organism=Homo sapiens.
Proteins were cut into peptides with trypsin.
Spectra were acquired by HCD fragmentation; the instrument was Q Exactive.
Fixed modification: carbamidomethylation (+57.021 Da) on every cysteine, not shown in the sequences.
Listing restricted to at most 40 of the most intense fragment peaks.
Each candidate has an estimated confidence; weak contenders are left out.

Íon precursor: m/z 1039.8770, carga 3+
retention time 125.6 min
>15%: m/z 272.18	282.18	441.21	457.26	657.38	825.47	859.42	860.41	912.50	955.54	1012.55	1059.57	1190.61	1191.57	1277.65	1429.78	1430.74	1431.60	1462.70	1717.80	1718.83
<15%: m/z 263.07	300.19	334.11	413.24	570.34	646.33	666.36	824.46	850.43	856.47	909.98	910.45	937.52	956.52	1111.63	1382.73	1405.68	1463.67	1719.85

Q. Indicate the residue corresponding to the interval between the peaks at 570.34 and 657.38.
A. With a residue mass of 87.03, serine (S) matches the gap of 87.04.

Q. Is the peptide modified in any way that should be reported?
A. None.

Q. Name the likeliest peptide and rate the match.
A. ISVMQSPLVGVTSTPGTGQSMFSPASIGQPR - secure

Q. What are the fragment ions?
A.
- 272.18: y2+
- 282.18: b3-H2O+
- 300.19: b3+
- 413.24: y8++
- 441.21: internal PGTGQ
- 457.26: y4+
- 570.34: y5+
- 646.33: b6+
- 657.38: y6+
- 825.47: y8+
- 850.43: y17-H2O++
- 856.47: b8+
- 859.42: y17++
- 912.50: y9+
- 937.52: b9-H2O+
- 955.54: b9+
- 1012.55: b10+
- 1059.57: y10+
- 1111.63: b11+
- 1190.61: y11+
- 1277.65: y12+
- 1382.73: b14-H2O+
- 1405.68: y13+
- 1462.70: y14+